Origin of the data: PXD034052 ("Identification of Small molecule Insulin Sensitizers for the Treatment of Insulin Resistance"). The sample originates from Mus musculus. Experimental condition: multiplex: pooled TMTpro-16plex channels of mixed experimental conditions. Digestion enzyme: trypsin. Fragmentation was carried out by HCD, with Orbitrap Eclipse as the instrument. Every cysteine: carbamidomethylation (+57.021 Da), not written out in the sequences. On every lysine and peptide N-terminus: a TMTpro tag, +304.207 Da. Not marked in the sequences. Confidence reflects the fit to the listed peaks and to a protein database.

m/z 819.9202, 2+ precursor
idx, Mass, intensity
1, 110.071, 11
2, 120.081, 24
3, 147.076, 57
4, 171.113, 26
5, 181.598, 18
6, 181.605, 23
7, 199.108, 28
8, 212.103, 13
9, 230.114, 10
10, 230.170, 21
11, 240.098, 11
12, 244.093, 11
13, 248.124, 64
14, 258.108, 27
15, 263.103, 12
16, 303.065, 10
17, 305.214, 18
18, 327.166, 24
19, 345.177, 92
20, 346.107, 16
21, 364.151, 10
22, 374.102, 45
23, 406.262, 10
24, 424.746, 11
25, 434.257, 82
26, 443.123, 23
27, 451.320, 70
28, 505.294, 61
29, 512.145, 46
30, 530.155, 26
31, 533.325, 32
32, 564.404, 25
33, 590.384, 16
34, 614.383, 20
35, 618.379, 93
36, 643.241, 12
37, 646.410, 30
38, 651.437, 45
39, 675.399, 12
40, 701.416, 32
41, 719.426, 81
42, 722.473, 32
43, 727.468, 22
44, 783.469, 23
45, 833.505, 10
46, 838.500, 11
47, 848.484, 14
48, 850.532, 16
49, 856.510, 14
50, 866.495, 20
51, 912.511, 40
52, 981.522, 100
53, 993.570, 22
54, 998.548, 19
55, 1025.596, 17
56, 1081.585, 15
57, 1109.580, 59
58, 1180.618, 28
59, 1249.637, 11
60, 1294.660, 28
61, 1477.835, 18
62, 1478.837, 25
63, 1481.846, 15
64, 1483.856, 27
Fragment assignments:
- 147.076: y1
- 248.124: y2
- 345.177: y3
- 434.257: b1
- 505.294: b2
- 618.379: b3
- 719.426: b4
- 866.495: b5
- 981.522: b6
- 1109.580: b7
- 1180.618: b8
- 1294.660: b9
- 230.114: y2-H2O
- 327.166: y3-H2O
- 701.416: b4-H2O
- 848.484: b5-H2O
- 406.262: a1
- 590.384: a3
- 838.500: a5
- 1081.585: a7
- 171.113: int(PT-CO)
- 199.108: int(PT)
- 212.103: int(NP)
- 244.093: int(DQ)
- 263.103: int(FD)
- 364.151: int(TFD)
- 120.081: immonium F
- 305.214: tag ion
Proposed peptide: EALTFDQANPTQ
ID confidence: confident
Modified residues: only the fixed ones
Formula: C65[13C]7H112N16[15N]2O25
Calculated mass: 1637.8222 Da
Precursor mass error: +2.3 ppm
Matched intensity: 55%
Backbone bonds with an ion: 11 of 11
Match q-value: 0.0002
Measured neutral mass: 1637.826 Da
Peptide ends: one end was not made by the enzyme